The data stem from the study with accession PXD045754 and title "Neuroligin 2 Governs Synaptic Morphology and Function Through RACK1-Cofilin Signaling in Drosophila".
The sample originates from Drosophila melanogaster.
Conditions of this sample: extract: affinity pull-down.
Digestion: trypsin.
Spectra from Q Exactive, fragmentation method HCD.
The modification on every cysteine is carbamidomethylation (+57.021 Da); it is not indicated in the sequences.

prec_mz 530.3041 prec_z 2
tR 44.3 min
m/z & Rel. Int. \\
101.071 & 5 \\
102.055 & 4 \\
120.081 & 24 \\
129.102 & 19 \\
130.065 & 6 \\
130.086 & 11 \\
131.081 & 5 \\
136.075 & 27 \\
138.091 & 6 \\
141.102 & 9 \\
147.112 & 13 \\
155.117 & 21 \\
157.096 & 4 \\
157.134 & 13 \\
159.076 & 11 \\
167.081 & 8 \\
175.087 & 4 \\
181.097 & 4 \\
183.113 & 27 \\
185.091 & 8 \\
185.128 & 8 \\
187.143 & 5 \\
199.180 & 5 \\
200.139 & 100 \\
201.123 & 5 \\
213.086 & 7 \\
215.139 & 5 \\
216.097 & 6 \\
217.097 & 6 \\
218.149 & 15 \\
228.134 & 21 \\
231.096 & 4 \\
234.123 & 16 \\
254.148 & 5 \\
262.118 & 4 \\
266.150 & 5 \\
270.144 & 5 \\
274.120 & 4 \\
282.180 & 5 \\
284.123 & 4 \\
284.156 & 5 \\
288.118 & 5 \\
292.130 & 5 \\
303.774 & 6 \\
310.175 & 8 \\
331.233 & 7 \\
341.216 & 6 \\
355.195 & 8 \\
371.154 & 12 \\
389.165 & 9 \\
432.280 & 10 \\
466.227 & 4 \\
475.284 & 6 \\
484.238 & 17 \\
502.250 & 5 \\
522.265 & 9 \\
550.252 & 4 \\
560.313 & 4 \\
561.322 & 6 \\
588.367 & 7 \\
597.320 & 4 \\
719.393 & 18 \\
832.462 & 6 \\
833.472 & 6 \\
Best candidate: NLISAETLAK (prob. 99%)
Precursor mass error: -3.3 ppm
Explained intensity: 39%
Cleavages seen: 7 of 9
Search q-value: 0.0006
Species: Drosophila melanogaster
Order taken from the database: N1-L2, S4-A5
What each peak is:
* 102.06 = immonium E
* 129.10 = y1-H2O
* 130.09 = y1-NH3
* 147.11 = y1
* 200.14 = a2
* 201.12 = y2-NH3
* 218.15 = y2
* 228.13 = b2
* 288.12 = int(SAE)
* 331.23 = y3
* 341.22 = b3
* 389.17 = int(SAET)
* 432.28 = y4
* 561.32 = y5
* 719.39 = y7